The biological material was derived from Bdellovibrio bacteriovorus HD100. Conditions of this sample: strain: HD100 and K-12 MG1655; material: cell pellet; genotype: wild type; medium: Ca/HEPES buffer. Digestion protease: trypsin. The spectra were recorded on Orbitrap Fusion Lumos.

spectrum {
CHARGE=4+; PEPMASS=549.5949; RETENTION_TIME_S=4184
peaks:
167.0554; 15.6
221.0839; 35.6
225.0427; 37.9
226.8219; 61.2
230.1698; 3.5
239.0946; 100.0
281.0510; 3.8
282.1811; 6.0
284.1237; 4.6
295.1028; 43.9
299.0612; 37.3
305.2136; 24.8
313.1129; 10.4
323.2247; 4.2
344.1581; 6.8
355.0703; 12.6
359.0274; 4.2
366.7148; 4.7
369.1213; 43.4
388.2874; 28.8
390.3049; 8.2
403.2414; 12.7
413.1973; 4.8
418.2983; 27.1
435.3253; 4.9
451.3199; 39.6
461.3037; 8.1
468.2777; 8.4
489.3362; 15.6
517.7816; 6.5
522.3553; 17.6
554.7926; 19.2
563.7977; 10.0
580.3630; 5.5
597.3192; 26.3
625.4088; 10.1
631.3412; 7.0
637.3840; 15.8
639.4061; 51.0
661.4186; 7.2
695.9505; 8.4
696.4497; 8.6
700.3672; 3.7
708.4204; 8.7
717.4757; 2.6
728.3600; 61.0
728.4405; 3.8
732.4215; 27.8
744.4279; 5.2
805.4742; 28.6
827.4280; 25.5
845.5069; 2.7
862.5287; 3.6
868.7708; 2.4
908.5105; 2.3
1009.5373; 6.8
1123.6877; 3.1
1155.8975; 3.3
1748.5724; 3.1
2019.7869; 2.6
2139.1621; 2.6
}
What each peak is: 451.32 y1 +K(tmtpro) | 522.36 y2 +A | 637.38 y3 +D | 708.42 y4 +A | 805.47 y5 +P | 403.24 y5 2+ | 418.30 b1 +(tmtpro)-I | 489.34 b2 +A | 732.42 b4 +QD | 845.51 b5 +L | 639.41 b6 2+ +K(tmtpro) | 695.95 b7 2+ +L | 390.30 a1 | 282.18 int(LPA) | 284.12 int(PAD) | 661.42 int(DLK(tmtpro)) | 305.21 tag ion | 696.45 b7 2+ isotope
Leading candidate: (tmtpro)-IAQDLK(tmtpro)LPADAK(tmtpro) - 0.99
Theoretical neutral mass: 2194.3507 Da
Precursor mass error: -0.1 ppm
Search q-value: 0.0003
Taxon: Bdellovibrio bacteriovorus
Precursor neutral mass: 2194.350 Da
Order taken from the database: Q3-D4